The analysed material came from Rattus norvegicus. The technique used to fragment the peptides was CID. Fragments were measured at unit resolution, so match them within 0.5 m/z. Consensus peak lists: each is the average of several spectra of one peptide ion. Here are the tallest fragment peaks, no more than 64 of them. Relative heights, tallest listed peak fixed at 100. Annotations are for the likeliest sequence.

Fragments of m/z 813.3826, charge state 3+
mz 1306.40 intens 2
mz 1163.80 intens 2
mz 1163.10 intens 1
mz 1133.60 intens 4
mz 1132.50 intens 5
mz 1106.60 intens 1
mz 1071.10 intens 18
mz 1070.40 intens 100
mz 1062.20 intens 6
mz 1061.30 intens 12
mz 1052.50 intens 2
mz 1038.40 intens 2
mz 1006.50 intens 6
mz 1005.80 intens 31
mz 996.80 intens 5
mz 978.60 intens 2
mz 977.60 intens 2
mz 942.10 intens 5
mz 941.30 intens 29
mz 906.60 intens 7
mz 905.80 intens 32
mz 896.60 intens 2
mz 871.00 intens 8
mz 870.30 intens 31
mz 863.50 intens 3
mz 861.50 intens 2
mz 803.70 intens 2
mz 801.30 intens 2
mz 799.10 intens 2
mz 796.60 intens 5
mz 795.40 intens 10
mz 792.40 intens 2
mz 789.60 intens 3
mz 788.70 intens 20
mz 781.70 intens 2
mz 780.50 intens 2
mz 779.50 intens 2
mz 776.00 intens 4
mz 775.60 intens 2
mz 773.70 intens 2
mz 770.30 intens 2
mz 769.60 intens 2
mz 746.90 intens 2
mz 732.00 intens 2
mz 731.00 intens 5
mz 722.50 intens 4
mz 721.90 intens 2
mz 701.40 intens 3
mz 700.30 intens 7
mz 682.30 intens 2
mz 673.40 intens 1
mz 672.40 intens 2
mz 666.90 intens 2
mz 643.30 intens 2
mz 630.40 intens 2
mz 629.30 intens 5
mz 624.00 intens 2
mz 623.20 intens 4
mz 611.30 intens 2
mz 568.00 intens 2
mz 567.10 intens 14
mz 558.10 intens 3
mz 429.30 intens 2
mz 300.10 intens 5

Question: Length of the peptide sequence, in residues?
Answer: Residues: 20.

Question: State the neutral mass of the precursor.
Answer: 2437.126 Da. Working: subtract the proton mass 1.00728 from the m/z, then multiply by 3.

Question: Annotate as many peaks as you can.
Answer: 1070.40 y18++ | 905.80 y15++ | 870.30 y14++ | 1005.80 y17++ | 941.30 y16++ | 788.70 y13++ | 567.10 y9++ | 1061.30 y18-H2O++ or y18-NH3++ | 700.30 b6+ | 300.10 b2+ | 1132.50 y9+ | 731.00 y12++ | 629.30 b5+ | 1133.60 y9+ isotope | 623.20 y10++ | 701.40 b6+ isotope | 863.50 b7+ | 558.10 b4+ | 429.30 b3+ | 1306.40 b11+ | 779.50 y13-H2O++ | 630.40 b5+ isotope

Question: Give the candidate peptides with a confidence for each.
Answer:
1) LWEEAAYDQSLPDFTHIQM(ox)K: 0.99

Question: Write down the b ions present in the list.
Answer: b2, b3, b4, b5, b6, b7 and b11.

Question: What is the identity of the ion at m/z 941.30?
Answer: m/z 941.30 is identified as y16++, representing the last 16 residues (AAYDQSLPDFTHIQMK), charge 2+.

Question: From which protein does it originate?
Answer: Barttin (Bsnd, Q8R2H3), residues 98 to 117.

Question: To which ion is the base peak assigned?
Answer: The peak at m/z 1070.40 is assigned to y18++, which represents the last 18 residues (EEAAYDQSLPDFTHIQMK), charge 2+.